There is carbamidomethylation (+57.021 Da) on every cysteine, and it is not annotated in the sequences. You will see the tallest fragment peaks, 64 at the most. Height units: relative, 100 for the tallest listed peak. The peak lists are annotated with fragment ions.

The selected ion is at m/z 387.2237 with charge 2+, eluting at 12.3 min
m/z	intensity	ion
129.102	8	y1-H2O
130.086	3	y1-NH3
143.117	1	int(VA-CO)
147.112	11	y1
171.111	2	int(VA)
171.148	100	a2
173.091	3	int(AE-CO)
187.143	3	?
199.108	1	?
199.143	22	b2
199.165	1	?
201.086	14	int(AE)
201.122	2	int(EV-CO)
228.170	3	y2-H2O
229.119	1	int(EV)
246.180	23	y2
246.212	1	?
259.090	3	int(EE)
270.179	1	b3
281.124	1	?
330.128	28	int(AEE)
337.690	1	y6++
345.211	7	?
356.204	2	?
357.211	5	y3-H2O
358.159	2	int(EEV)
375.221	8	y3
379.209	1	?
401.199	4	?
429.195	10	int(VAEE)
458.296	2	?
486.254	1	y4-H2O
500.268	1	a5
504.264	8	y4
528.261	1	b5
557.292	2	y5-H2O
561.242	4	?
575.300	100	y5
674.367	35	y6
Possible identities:
- VVAEEVK	99%
Modified residues: none
Precursor error: -0.3 ppm
Intensity explained: 94%
Bond coverage: 6 of 6
Source protein: MoaB/Mog domain-containing protein (moc-1, G5EGH2)

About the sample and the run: Source organism: Caenorhabditis elegans. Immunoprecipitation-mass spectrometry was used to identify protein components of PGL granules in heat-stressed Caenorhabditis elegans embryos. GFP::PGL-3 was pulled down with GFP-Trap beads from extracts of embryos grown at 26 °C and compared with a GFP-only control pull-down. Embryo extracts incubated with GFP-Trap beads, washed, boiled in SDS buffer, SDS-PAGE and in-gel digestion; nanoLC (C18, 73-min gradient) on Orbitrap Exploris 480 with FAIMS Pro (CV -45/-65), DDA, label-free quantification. Sample details: material: embryos; treatment: heat stress (26 °C); extract: GFP-Trap immunoprecipitation. Proteolysis: trypsin. Instrument: Orbitrap Exploris 480; fragmentation: HCD.